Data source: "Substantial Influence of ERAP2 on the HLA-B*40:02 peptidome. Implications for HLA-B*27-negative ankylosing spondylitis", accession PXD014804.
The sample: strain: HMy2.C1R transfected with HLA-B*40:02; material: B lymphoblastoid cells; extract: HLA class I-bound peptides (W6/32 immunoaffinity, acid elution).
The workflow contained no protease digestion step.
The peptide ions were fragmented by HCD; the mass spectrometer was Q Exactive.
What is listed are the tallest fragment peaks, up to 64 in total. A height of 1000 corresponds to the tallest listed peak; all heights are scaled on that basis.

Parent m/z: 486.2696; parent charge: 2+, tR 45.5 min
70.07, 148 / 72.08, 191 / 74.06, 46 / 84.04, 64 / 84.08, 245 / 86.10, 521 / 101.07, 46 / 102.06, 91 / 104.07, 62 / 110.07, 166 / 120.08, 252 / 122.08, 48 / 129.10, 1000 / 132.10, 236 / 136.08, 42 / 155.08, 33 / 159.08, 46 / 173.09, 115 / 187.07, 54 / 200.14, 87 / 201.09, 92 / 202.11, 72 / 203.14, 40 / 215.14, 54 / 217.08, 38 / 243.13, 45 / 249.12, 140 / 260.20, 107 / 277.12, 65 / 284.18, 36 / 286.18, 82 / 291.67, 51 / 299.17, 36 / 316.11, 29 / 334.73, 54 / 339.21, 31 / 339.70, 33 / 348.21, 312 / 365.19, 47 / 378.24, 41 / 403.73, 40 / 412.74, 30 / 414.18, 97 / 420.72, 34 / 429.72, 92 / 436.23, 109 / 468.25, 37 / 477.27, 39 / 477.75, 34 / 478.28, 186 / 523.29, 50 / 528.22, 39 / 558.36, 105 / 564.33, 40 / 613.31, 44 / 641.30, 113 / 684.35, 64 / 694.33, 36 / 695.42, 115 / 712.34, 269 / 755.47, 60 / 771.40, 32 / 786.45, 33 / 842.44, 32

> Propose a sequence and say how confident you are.
FEHGGLAKL [high, 99%]

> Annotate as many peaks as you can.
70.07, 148 unknown / 72.08, 191 unknown / 74.06, 46 unknown / 84.04, 64 Imm-E-H2O / 84.08, 245 Imm-K-NH3 / 86.10, 521 Imm-L/I / 101.07, 46 unknown / 102.06, 91 Imm-E / 104.07, 62 unknown / 110.07, 166 Imm-H / 120.08, 252 Imm-F / 122.08, 48 unknown / 129.10, 1000 unknown / 132.10, 236 y1 / 136.08, 42 unknown / 155.08, 33 unknown / 159.08, 46 unknown / 173.09, 115 unknown / 187.07, 54 unknown / 200.14, 87 int. AK / 201.09, 92 unknown / 202.11, 72 unknown / 203.14, 40 unknown / 215.14, 54 unknown / 217.08, 38 unknown / 243.13, 45 unknown / 249.12, 140 a2 / 260.20, 107 y2 / 277.12, 65 b2 / 284.18, 36 unknown / 286.18, 82 unknown / 291.67, 51 unknown / 299.17, 36 int. GGLA / 316.11, 29 unknown / 334.73, 54 unknown / 339.21, 31 unknown / 339.70, 33 y7-NH3++ / 348.21, 312 y7++ / 365.19, 47 int. HGGL / 378.24, 41 unknown / 403.73, 40 y8-H2O++ / 412.74, 30 y8++ / 414.18, 97 b3 / 420.72, 34 b8++ / 429.72, 92 unknown / 436.23, 109 unknown / 468.25, 37 unknown / 477.27, 39 p-H2O++ / 477.75, 34 p-NH3++ / 478.28, 186 unknown / 523.29, 50 unknown / 528.22, 39 b5 / 558.36, 105 y6 / 564.33, 40 unknown / 613.31, 44 a6 / 641.30, 113 b6 / 684.35, 64 a7 / 694.33, 36 b7-H2O / 695.42, 115 y7 / 712.34, 269 b7 / 755.47, 60 unknown / 771.40, 32 unknown / 786.45, 33 unknown / 842.44, 32 unknown

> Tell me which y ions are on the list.
y1, y2, y6, y7 and y8.

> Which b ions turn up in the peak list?
b2, b3, b5, b6, b7 and b8.

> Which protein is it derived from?
Protein bicaudal D homolog 2 (BICD2, Q8TD16), residues 303 to 311.

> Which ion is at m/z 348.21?
The ion y7++ gives the peak at m/z 348.21; it corresponds to the last 7 residues (HGGLAKL), charge 2+.